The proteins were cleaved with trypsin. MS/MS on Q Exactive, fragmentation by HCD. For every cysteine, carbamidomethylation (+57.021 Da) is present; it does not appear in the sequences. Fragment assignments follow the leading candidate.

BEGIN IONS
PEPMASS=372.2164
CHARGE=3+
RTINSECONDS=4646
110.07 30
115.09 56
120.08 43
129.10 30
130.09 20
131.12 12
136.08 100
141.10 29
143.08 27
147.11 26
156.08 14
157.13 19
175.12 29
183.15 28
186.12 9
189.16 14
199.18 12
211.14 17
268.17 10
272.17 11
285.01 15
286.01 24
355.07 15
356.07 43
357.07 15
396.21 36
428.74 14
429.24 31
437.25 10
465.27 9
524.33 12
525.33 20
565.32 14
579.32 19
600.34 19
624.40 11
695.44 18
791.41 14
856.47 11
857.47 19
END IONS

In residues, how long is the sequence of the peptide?
10 residues long.

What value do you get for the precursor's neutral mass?
1113.627 Da, from (m/z − 1.00728) × 3.

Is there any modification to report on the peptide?
None.

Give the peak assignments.
175.12,y1
272.17,y2
186.12,y3^2+
565.32,y5
791.41,y7
396.21,y7^2+
211.14,b2
183.15,a2
110.07,imm. H

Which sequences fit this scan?
PLLPEGHVPR
How sure: secure

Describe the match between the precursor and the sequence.
The calculated m/z is 372.2171, so the error is -1.9 ppm.

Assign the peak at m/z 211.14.
The peak at m/z 211.14 belongs to b2, i.e. the first 2 residues (PL), charge 1+.